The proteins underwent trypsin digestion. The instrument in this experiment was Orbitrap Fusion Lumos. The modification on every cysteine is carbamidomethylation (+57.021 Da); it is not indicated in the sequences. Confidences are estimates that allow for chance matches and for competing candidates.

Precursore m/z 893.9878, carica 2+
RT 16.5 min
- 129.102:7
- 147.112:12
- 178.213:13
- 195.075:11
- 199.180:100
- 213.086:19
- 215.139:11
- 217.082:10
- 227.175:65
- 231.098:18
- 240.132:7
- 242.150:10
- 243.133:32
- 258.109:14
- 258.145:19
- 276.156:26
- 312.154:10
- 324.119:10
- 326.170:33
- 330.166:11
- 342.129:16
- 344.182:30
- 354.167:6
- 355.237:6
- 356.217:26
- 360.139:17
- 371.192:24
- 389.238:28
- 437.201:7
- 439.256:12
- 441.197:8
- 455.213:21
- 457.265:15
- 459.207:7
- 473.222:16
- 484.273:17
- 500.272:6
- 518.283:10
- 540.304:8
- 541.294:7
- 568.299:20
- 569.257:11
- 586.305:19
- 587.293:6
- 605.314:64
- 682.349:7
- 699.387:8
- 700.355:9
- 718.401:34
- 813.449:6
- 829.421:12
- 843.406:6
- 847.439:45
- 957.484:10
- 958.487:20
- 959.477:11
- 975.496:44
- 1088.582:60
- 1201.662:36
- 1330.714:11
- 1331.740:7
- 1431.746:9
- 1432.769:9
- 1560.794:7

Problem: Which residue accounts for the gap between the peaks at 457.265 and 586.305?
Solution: The distance between the peaks is 129.040, which fits the residue mass of glutamate (E), 129.043.

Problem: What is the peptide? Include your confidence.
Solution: LLETELLQEISEIEK (prob. 0.99)

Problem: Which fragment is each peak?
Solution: 147.112 y1, 276.156 y2, 389.238 y3, 518.283 y4, 605.314 y5, 718.401 y6, 847.439 y7, 975.496 y8, 1088.582 y9, 1201.662 y10, 1330.714 y11, 1431.746 y12, 1560.794 y13, 227.175 b2, 356.217 b3, 457.265 b4, 586.305 b5, 699.387 b6, 129.102 y1-H2O, 258.145 y2-H2O, 500.272 y4-H2O, 829.421 y7-H2O, 957.484 y8-H2O, 439.256 b4-H2O, 568.299 b5-H2O, 199.180 a2, 213.086 ET-H2O internal, 215.139 LE-CO internal, 217.082 SE internal, 231.098 ET internal, 242.150 LQ internal, 243.133 LE internal, 258.109 QE internal, 312.154 EIS-H2O internal, 326.170 LET-H2O internal, 330.166 EIS internal, 342.129 ETE-H2O internal, 344.182 LET internal, 360.139 ETE internal, 371.192 LQE internal, 459.207 EISE internal, 473.222 LETE internal, 484.273 ELLQ internal